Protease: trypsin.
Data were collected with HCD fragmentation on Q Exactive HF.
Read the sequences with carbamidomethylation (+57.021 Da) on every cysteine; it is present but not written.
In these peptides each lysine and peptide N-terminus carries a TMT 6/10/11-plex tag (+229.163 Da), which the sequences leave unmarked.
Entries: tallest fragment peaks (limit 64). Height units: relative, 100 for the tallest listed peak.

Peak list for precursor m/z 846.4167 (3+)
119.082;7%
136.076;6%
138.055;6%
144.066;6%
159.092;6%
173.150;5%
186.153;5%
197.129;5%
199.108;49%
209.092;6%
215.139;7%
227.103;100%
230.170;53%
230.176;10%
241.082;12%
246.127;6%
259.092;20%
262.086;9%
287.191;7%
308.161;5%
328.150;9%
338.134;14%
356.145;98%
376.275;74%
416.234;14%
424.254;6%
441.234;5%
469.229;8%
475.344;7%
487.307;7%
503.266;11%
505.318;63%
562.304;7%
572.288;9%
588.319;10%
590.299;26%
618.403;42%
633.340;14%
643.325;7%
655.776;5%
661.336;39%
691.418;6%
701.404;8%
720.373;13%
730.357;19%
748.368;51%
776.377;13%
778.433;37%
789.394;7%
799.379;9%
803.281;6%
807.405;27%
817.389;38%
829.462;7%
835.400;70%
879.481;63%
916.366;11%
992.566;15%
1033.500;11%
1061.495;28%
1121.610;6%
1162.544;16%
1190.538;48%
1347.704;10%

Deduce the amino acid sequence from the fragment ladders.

The precursor at m/z 846.4167 with charge 3+ has a neutral mass of 2536.228 Da.

y series (read from the C-terminus; start 19.018, water plus a proton):
y1 376.275: +357.257 = K(+229.16)
y2 505.318: +129.043 = E
y3 618.403: +113.085 = L/I
y4 778.433: +160.030 = C(+57.02)
y5 879.481: +101.048 = T
y6 992.566: +113.085 = L/I
y7 1121.610: +129.044 = E
y9 1347.704: +226.094 = possibly E + P
From the final y ion to the whole peptide (MH+): 1189.53 = unidentified residues

The b ladder begins at 1.007 (a proton) and is read from the N-terminus:
b1 287.191: +286.184 = G with the terminal +229.16
b2 416.234: +129.043 = E
b3 503.266: +87.032 = S
b4 590.299: +87.033 = S
b5 661.336: +71.037 = A
b6 748.368: +87.032 = S
b7 835.400: +87.032 = S
b9 1061.495: +226.095 = possibly E + P
b10 1190.538: +129.043 = E

What the steps support is GESSASS<226.095>E<226.094>ELTCLEK; they leave the rest open. L is written for L/I.

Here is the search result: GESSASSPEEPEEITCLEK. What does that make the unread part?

PE accounts for the 226.095 gap (calc. 226.095).
PE accounts for the 226.094 gap (calc. 226.095).
Total: 2536.226 Da calculated, 2536.228 Da from the precursor.

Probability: 99%
Fragment annotation:
y1: 376.275
y2: 505.318
y3: 618.403
y4: 778.433
y5: 879.481
y6: 992.566
y7: 1121.610
y9: 1347.704
b1: 287.191
b2: 416.234
b3: 503.266
b4: 590.299
b5: 661.336
b6: 748.368
b7: 835.400
b9: 1061.495
b10: 1190.538
y2-H2O: 487.307
b4-H2O: 572.288
b5-H2O: 643.325
b6-H2O: 730.357
b7-H2O: 817.389
a4: 562.304
a5: 633.340
a6: 720.373
a7: 807.405
a9: 1033.500
a10: 1162.544
int IT-H2O: 197.129
int PE-CO: 199.108
int PE-H2O: 209.092
int IT: 215.139
int PE: 227.103
int EE-H2O: 241.082
int EE: 259.092
int TC: 262.086
int PEE-H2O: 338.134
int PEE: 356.145
int PEEI: 469.229
tag ion: 230.170